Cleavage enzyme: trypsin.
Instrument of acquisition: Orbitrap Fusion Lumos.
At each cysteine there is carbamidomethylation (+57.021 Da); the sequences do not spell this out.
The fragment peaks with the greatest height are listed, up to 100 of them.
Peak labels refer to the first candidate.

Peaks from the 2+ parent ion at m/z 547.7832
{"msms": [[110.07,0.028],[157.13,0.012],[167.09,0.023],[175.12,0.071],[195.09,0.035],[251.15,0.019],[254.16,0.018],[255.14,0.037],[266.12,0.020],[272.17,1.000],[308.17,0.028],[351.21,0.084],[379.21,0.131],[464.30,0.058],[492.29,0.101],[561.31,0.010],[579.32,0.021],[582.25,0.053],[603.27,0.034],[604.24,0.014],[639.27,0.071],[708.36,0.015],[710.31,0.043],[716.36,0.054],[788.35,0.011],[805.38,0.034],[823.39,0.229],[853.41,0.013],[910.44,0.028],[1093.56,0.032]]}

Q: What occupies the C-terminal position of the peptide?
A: The residue is arginine (R).

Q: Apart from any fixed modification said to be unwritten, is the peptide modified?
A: No, none.

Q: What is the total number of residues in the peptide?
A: The peptide has 10 residues.

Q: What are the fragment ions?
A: 272.17: y2 | 823.39: b8 | 379.21: b4 | 492.29: b5 | 351.21: a4 | 175.12: y1 | 464.30: a5 | 716.36: y6 | 255.14: y2-NH3 | 195.09: int(GH) | 805.38: b8-H2O | 603.27: y5 | 910.44: y8 | 110.07: Imm-H | 308.17: int(GHL) | 167.09: int(GH-CO) | 579.32: b6 | 266.12: int(AGH) | 251.15: int(HL) | 254.16: y2-H2O | 708.36: b7 | 853.41: y7 | 157.13: a2 | 561.31: b6-H2O

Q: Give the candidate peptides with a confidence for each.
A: LAGHLSEDPR
Conf.: confident

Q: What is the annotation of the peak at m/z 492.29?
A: m/z 492.29 is b5: the first 5 residues (LAGHL), charge 1+.

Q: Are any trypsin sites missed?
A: Zero.

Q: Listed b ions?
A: b4, b5, b6, b7 and b8.